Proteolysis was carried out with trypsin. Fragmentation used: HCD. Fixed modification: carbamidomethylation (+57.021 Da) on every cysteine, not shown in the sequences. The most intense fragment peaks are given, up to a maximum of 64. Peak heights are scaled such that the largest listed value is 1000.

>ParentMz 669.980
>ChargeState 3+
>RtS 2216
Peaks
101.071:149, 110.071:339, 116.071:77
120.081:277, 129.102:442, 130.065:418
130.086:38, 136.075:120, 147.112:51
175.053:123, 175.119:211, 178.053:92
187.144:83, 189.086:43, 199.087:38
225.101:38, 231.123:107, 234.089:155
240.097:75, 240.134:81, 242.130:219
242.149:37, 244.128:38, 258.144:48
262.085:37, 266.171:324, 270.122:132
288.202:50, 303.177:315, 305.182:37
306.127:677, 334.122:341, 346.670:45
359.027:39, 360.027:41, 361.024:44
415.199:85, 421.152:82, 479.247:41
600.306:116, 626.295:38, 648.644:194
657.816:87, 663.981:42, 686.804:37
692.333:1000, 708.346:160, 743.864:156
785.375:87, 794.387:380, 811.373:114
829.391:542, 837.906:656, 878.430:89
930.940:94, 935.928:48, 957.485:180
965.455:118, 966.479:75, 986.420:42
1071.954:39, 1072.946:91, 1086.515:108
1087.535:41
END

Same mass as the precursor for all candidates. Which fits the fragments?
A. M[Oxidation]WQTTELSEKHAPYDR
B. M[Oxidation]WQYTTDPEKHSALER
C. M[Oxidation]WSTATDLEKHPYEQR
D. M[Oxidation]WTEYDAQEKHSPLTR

Select C (M[Oxidation]WSTATDLEKHPYEQR).

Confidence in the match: 0.99
Assigned peaks: y1 at 175.119 | y2 at 303.177 | y5 at 692.333 | y5++ at 346.670 | y6 at 829.391 | y6++ at 415.199 | y7 at 957.485 | y7++ at 479.247 | y9++ at 600.306 | y10++ at 657.816 | y11++ at 708.346 | y12++ at 743.864 | y13++ at 794.387 | y14++ at 837.906 | y15++ at 930.940 | b2 at 334.122 | b3 at 421.152 | y6-H2O at 811.373 | b2-CH4SO at 270.122 | a2 at 306.127 | prec-CH4SO+++ at 648.644 | internal ST at 189.086 | internal EK-H2O at 240.134 | internal EK at 258.144 | imm. Q at 101.071 | imm. H at 110.071 | imm. Y at 136.075